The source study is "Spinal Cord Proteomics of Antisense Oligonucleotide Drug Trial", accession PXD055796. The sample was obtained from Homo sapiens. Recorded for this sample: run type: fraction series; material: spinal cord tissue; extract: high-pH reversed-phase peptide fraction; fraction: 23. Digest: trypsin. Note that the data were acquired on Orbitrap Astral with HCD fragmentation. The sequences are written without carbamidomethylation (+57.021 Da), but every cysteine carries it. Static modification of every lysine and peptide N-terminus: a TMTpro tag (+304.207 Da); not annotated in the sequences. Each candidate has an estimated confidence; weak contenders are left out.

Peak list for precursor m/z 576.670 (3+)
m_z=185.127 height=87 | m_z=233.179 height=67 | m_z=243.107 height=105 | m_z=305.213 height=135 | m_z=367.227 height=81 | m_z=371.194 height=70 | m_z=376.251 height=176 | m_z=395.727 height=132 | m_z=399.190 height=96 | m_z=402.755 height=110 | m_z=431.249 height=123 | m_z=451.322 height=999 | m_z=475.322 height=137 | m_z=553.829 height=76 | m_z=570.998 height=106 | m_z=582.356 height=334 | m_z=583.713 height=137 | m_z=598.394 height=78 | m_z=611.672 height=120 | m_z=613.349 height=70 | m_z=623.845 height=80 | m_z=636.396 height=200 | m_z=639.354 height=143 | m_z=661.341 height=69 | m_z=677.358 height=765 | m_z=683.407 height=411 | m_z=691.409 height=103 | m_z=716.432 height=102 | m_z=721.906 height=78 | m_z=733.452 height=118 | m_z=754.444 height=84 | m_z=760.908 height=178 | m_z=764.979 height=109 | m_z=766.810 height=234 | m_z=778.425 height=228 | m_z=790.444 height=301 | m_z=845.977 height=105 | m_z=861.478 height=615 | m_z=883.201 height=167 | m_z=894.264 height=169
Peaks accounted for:
y1 +K	451.322
y2 +M	582.356
y3 +T	683.407
y4 +A	754.444
b1 +A	376.251
b3 +WD	677.358
b4 +I	790.444
b5 +A	861.478
precursor-NH3(3+)	570.998
int IA	185.127
intact tag	305.213
Peptide matches: {"AWDIAIATMK": "almost certain"}
PTMs: only the fixed ones | Molecular formula: C67[13C]14H132N14[15N]4O20S | Theoretical neutral mass: 1726.9937 Da | Explained intensity: 54% | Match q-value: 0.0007 | Taxon: Homo sapiens | Order taken from the database: W2-D3